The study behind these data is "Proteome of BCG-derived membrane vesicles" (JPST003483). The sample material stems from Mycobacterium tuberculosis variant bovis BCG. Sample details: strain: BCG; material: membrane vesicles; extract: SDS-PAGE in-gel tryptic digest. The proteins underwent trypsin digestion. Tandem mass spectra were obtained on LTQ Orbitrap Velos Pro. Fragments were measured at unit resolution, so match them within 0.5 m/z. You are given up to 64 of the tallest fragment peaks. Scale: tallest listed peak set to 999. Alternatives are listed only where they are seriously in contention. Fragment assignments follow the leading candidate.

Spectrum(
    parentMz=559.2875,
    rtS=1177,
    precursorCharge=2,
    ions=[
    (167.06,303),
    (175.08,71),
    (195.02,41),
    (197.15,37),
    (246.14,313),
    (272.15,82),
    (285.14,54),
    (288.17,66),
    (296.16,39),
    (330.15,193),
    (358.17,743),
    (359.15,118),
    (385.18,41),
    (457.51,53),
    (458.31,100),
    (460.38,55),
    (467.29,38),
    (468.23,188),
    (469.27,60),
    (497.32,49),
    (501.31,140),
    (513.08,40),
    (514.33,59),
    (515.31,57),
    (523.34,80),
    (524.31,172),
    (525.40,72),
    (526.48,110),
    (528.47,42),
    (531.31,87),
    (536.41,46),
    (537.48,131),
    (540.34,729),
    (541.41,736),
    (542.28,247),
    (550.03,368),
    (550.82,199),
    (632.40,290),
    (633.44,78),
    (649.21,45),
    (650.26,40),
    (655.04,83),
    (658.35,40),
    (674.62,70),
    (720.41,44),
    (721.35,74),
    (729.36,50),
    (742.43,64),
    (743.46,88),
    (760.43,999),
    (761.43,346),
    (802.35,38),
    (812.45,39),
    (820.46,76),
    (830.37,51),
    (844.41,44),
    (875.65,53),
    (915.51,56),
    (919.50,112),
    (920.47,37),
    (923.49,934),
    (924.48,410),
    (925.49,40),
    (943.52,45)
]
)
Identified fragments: 175.08 is y1 +R; 288.17 is y2 +L; 460.38 is y4 +AT; 531.31 is y5 +A; 632.40 is y6 +T; 760.43 is y7 +Q; 923.49 is y8 +Y; 358.17 is b2 +H(cam)Y; 658.35 is b5 +QTA; 729.36 is b6 +A; 830.37 is b7 +T; 943.52 is b8 +L; 514.33 is y5-NH3; 742.43 is y7-H2O; 743.46 is y7-NH3; 468.23 is b3-H2O; 812.45 is b7-H2O; 167.06 is a1; 330.15 is a2; 458.31 is a3; 802.35 is a7; 915.51 is a8; 550.03 is precursor-H2O 2+; 359.15 is b2 isotope; 633.44 is y6 isotope; 761.43 is y7 isotope; 924.48 is y8 isotope
Call: H(cam)YQTAATLR
Confidence: likely
Other possibilities: (cam)-HYQTAATLR (unlikely)
Positional isomers that this scan does not fully resolve.